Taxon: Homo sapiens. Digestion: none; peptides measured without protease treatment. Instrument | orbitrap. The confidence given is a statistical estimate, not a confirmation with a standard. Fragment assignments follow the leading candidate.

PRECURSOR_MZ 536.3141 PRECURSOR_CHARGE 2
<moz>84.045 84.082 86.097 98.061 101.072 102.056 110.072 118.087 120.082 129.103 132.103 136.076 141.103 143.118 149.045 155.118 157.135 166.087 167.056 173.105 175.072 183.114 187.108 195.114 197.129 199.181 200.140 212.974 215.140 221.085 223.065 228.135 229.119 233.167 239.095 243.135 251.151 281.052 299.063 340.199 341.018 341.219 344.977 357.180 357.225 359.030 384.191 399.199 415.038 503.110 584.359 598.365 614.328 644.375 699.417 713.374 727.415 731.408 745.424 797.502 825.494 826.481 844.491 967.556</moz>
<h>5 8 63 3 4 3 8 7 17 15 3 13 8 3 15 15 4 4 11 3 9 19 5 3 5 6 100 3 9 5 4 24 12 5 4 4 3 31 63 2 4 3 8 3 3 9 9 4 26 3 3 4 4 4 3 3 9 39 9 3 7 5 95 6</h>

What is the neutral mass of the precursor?
Mass (neutral) 1070.614 Da, computed as (m/z − 1.00728) × 2.

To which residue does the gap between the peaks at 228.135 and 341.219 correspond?
The spacing comes out at 113.084. That corresponds to leucine or isoleucine (L/I), residue mass 113.084.

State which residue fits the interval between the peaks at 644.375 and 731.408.
The match is serine (S): gap 87.033, residue mass 87.032.

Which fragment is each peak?
118.09: y1; 644.38: y5; 731.41: y6; 844.49: y7; 228.14: b2; 341.22: b3; 584.36: b5; 825.49: b7; 229.12: y2-H2O; 357.18: y3-H2O; 826.48: y7-H2O; 200.14: a2; 797.50: a7; 357.23: int. ISR; 84.05: imm E-H2O; 86.10: imm L/I; 101.07: imm Q; 102.06: imm E

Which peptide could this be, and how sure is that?
NIISRLQEV
Conf.: very strong, 99%

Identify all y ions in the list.
y1, y5, y6 and y7.

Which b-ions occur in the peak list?
b2, b3, b5 and b7.

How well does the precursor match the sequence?
Since the calculated m/z is 536.3115, the error works out to +4.9 ppm.